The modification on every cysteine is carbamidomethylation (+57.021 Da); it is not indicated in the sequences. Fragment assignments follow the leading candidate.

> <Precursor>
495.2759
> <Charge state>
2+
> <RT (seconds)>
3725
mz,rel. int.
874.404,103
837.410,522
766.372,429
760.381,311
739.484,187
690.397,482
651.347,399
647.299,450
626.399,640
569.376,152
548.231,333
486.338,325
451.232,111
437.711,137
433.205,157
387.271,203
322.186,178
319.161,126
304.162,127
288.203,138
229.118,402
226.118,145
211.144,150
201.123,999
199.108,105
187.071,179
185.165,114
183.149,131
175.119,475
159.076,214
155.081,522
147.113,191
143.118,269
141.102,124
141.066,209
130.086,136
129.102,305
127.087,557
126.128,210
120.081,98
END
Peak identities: 175.119 y1+ +R; 288.203 y2+ +I; 387.271 y3+ +V; 486.338 y4+ +V; 690.397 y6+ +GM(+15.99); 187.071 b2+ +AD; 569.376 y5-CH4SO+; 626.399 y6-CH4SO+; 739.484 y7-CH4SO+; 159.076 a2+
Possible peptides:
1. ADLGM(+15.99)VVIR, very high
Modifications: oxidation on M5; Precursor mass error: -0.3 ppm; Matched intensity: 27%; Bonds covered: 6 of 8; From protein: Small nuclear ribonucleoprotein G (D9Q98_003893, A0A9D4TQX2); Residues: 52-60; Species: Chlorella vulgaris

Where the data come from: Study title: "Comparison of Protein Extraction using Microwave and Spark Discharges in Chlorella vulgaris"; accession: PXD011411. Sample species: Chlorella vulgaris. Pellets bead-homogenised in TRIS/NaCl/TCEP buffer with CHAPS rinse; acetone precipitation, TCEP reduction, iodoacetamide alkylation, trypsin digestion, C18 stage-tip desalting; nano-LC reversed-phase C18 245 min gradient on Q Exactive, DDA Top10 HCD, label-free. The sample: material: whole cells; treatment: spark discharge; extract: pellet; time: directly processed. For digestion, trypsin was used. Instrument: Q Exactive (fragmentation by HCD).